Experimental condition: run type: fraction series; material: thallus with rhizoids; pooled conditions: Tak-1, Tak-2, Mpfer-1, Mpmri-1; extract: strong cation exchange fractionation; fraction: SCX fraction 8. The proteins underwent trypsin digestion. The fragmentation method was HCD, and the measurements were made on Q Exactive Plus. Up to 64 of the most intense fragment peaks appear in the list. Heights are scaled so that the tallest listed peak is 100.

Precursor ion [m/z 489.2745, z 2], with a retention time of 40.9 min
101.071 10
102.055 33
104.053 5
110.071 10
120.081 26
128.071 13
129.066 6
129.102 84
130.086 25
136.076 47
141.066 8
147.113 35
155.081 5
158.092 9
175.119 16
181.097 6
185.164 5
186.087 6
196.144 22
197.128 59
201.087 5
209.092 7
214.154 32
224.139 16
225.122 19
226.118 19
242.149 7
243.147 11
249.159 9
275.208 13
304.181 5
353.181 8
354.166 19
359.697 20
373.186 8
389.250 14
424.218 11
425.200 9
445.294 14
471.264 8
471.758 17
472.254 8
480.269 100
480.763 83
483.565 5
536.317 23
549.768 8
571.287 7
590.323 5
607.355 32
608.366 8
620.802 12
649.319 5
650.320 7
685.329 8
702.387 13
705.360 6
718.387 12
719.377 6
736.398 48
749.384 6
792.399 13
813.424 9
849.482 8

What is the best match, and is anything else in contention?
{"QLEAFNKK": "99%"}

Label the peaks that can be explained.
- a1, 101.071
- imm(E), 102.055
- imm(F), 120.081
- y1-H2O, 129.102
- y1-NH3, 130.086
- y1, 147.113
- int. EA, 201.087
- a2, 214.154
- b2-H2O, 224.139
- b2-NH3, 225.122
- b2, 242.149
- int. NK, 243.147
- y2, 275.208
- y5^2, 304.181
- b3-H2O, 353.181
- b3-NH3, 354.166
- y6-H2O^2, 359.697
- y3, 389.250
- b4-H2O, 424.218
- b4-NH3, 425.200
- p-H2O^2, 480.269
- p-NH3^2, 480.763
- y4, 536.317
- b5-H2O, 571.287
- y5-NH3, 590.323
- y5, 607.355
- b6-H2O, 685.329
- y6-H2O, 718.387
- y6-NH3, 719.377
- y6, 736.398
- b7-H2O, 813.424
- y7, 849.482

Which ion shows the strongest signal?
For m/z 480.269, the assignment is p-H2O^2: the whole peptide after loss of water.

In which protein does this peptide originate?
phosphoenolpyruvate carboxylase (AXG93_2442s1010, A0A176VE82), residues 610 to 617.